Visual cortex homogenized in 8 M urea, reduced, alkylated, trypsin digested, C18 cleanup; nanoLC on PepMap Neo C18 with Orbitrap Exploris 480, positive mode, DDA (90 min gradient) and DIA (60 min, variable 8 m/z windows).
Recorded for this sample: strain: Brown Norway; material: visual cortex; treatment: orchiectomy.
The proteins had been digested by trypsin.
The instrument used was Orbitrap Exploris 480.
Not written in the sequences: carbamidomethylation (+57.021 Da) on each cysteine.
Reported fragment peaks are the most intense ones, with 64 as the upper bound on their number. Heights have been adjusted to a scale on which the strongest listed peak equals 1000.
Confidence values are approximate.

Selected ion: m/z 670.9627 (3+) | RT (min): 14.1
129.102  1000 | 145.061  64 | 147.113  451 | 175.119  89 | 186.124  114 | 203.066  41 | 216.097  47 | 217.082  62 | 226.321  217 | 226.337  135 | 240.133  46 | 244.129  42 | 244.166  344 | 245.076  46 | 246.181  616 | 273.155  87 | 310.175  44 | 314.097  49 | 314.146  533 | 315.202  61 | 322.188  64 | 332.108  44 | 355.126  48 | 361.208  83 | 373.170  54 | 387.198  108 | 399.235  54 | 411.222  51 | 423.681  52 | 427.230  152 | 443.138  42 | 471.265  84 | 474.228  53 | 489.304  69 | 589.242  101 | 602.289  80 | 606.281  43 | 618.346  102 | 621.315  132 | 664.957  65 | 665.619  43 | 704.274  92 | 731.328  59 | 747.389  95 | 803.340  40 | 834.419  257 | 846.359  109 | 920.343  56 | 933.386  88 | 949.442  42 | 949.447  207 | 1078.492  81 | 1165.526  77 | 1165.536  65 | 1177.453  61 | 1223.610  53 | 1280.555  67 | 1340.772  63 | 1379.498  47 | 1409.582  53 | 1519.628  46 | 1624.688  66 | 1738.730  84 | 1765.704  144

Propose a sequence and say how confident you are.
SGKNSQEDSEDSEEKDVK
Estimated confidence: very high

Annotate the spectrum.
147.11 y1 +K
246.18 y2 +V
361.21 y3 +D
489.30 y4 +K
618.35 y5 +E
747.39 y6 +E
834.42 y7 +S
949.45 y8 +D
1078.49 y9 +E
1165.53 y10 +S
1280.56 y11 +D
1409.58 y12 +E
1624.69 y14 +SQ
1738.73 y15 +N
145.06 b2 +SG
273.16 b3 +K
387.20 b4 +N
474.23 b5 +S
602.29 b6 +Q
731.33 b7 +E
846.36 b8 +D
423.68 b8++
933.39 b9 +S
1177.45 b11 +ED
1765.70 b16
129.10 y1-H2O
1519.63 y13-H2O
664.96 precursor-H2O+++
186.12 internal GK
203.07 internal DS
216.10 internal SQ
217.08 internal SE
244.13 internal KD
245.08 internal ED
314.10 internal EDS-H2O
332.11 internal EDS
373.17 internal EKD

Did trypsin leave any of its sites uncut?
Missed cleavage count: 2; located after K3 and K15.

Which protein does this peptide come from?
Nuclear ubiquitous casein and cyclin-dependent kinase substrate 1 (Nucks1, Q9EPJ0), residues 50 to 67 (other genes whose proteins hold it: 2).

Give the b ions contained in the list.
b2, b3, b4, b5, b6, b7, b8, b9, b11 and b16.